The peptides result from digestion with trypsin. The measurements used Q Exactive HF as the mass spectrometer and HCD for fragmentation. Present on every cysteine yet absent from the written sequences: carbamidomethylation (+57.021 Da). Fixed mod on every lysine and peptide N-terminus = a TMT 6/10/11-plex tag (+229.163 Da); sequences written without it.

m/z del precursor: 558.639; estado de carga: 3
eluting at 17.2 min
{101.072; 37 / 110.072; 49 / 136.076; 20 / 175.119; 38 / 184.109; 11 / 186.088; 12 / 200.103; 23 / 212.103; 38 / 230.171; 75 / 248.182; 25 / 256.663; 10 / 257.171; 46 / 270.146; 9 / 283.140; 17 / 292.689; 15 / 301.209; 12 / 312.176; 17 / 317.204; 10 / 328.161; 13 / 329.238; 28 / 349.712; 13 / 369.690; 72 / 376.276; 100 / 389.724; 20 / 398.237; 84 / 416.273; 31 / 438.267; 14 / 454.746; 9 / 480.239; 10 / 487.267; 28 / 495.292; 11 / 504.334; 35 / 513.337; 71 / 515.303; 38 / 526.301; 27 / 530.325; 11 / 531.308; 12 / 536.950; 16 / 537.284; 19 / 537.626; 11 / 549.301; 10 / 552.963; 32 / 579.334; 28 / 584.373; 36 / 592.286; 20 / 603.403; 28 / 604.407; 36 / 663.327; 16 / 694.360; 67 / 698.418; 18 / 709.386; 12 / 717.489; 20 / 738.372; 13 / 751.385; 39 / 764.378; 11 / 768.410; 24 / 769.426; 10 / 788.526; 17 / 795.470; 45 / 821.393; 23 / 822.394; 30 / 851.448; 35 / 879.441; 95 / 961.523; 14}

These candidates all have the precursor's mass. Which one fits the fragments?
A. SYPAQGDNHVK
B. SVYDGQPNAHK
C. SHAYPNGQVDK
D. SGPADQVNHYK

B, namely SVYDGQPNAHK.

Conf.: 99%
Fragment assignments: 376.276 [y1] | 879.441 [b6] | 398.237 [y5 2+] | 230.171 [cleaved tag] | 513.337 [y2] | 694.360 [b4] | 110.072 [imm. H] | 257.171 [y2 2+] | 795.470 [y5] | 751.385 [b5] | 212.103 [internal PN] | 101.072 [imm. Q] | 584.373 [y3] | 851.448 [a6] | 552.963 [parent-NH3 3+] | 416.273 [b2] | 579.334 [b3] | 136.076 [imm. Y] | 389.724 [y5-NH3 2+] | 698.418 [y4] | 283.140 [internal GQP] | 292.689 [y3 2+] | 349.712 [y4 2+] | 186.088 [internal GQ] | 184.109 [internal PN-CO] | 317.204 [b1]